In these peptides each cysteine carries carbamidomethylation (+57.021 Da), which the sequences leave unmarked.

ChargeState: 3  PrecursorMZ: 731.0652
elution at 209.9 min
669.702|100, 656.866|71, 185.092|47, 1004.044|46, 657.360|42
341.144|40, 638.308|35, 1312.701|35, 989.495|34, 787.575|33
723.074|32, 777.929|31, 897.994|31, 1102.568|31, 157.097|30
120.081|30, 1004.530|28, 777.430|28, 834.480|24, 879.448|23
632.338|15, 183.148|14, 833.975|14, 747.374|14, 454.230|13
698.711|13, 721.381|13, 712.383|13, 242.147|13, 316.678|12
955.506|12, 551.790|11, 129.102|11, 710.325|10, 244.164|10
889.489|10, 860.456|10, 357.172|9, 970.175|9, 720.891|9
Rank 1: PSPDQIIQPLLELDQNRSK (confidence 99%)
Chemical formula: C95H159N27O32 | Monoisotopic mass: 2190.1644 Da | Error: +4.3 ppm | Intensity explained: 68% | From protein: ELKS/Rab6-interacting/CAST family member 1 (ERC1, Q8IUD2) | Residues: 1004-1022 | Organism: Homo sapiens | Precursor neutral mass: 2190.174 Da
Assigned peaks: y1-H2O = 129.102, a2 = 157.097, b2 = 185.092, internal QI = 242.147, y5++ = 316.678, internal PDQ = 341.144, internal DQI = 357.172, internal PDQI = 454.230, y9++ = 551.790, y5 = 632.338, b6 = 638.308, y11++ = 656.866, y18+++ = 698.711, y12-NH3++ = 712.383, y12++ = 720.891, y6 = 747.374, y13++ = 777.430, y13++ iso1 = 777.929, y14++ = 833.975, y14++ iso1 = 834.480, y7 = 860.456, b8 = 879.448, y15-NH3++ = 889.489, y15++ = 897.994, y16++ = 955.506, y8 = 989.495, y17++ = 1004.044, y9 = 1102.568, y11 = 1312.701

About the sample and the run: Taxon: Homo sapiens. The sample: material: colorectal tissue, microdissected cells (FFPE); clinical group: cancer. Digestion was done with trypsin. Method used for fragmentation: HCD.